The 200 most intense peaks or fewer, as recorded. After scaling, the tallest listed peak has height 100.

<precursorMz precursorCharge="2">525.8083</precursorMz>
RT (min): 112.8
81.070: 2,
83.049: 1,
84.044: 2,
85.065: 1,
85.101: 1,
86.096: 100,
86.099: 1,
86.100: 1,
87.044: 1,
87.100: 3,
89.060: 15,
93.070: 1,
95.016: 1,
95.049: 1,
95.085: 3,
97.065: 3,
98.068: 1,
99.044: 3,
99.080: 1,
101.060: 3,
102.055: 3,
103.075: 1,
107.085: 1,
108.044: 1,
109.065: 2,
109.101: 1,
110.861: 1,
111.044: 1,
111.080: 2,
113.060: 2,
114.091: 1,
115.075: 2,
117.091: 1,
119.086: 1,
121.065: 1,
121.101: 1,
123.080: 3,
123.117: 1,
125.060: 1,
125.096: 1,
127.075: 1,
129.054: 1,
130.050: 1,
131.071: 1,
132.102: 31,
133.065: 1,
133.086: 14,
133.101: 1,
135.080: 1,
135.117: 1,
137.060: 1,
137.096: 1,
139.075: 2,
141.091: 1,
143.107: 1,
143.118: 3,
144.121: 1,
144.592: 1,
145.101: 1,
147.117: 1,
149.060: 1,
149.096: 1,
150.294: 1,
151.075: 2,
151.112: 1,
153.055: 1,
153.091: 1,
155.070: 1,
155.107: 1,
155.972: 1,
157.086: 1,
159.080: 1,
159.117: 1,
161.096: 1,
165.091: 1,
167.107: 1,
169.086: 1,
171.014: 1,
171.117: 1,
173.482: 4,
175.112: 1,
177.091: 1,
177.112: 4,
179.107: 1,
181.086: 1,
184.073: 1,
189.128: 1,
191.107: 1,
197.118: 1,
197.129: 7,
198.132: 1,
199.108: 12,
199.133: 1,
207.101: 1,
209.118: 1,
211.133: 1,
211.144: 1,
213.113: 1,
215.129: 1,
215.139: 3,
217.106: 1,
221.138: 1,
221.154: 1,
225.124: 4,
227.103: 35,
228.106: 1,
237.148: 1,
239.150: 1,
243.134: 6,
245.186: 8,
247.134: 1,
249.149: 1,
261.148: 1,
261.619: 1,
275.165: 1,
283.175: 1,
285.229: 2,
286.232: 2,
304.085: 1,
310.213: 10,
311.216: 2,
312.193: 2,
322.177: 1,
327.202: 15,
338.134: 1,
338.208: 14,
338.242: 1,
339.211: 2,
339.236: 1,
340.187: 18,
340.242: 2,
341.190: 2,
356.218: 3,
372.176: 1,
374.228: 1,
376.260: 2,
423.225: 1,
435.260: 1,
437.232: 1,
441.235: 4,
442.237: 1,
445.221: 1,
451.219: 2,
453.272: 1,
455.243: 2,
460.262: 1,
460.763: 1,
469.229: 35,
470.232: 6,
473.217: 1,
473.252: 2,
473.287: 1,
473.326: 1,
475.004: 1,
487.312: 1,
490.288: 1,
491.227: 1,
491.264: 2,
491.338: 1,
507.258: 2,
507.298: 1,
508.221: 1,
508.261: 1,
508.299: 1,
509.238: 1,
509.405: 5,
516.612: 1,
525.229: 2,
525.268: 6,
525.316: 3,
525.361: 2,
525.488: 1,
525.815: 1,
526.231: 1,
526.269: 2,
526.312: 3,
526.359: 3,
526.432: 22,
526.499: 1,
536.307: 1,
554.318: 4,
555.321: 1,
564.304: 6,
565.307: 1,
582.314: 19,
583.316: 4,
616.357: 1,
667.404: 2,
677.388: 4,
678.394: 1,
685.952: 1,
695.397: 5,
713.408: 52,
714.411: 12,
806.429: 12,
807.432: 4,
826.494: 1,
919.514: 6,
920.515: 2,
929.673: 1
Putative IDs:
1) (-17.03)-QLIPELELL | 99%
Modifications: cyclisation to pyroglutamate on the N-terminus
Formula: C50H83N9O15
Precursor error: +1.1 ppm
Explained intensity: 63%
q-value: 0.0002
Organism: Homo sapiens
Neutral mass: 1049.602 Da
Order taken from the database: Q1-L2
Ions assigned: [(84.044, "a1"), (86.096, "immonium L/I"), (102.055, "immonium E"), (114.091, "y1-H2O"), (132.102, "y1"), (197.129, "a2"), (198.132, "a2 isotope"), (199.108, "internal-PE-CO"), (211.144, "internal-IP"), (215.139, "internal-EL-CO"), (225.124, "b2"), (227.103, "internal-PE"), (228.106, "internal-PE isotope"), (243.134, "internal-EL"), (245.186, "y2"), (310.213, "a3"), (311.216, "a3 isotope"), (322.177, "internal-IPE-H2O"), (338.208, "b3"), (339.211, "b3 isotope"), (340.187, "internal-IPE"), (341.190, "internal-IPE isotope"), (356.218, "y3-H2O"), (372.176, "internal-ELE"), (374.228, "y3"), (435.260, "b4"), (453.272, "internal-LIPE"), (469.229, "internal-PELE"), (470.232, "internal-PELE isotope"), (487.312, "y4"), (536.307, "a5"), (564.304, "b5"), (565.307, "b5 isotope"), (582.314, "internal-PELEL"), (583.316, "internal-PELEL isotope"), (616.357, "y5"), (677.388, "b6"), (678.394, "b6 isotope"), (695.397, "y6-H2O"), (713.408, "y6"), (714.411, "y6 isotope"), (806.429, "b7"), (807.432, "b7 isotope"), (826.494, "y7"), (919.514, "b8"), (920.515, "b8 isotope")]

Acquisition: This sample is of Homo sapiens origin. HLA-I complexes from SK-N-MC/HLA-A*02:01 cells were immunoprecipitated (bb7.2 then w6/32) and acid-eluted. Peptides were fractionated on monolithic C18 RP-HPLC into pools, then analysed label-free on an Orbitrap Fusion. Sample preparation did not include digestion with a protease. Fragment spectra were generated by HCD and measured on Orbitrap Fusion.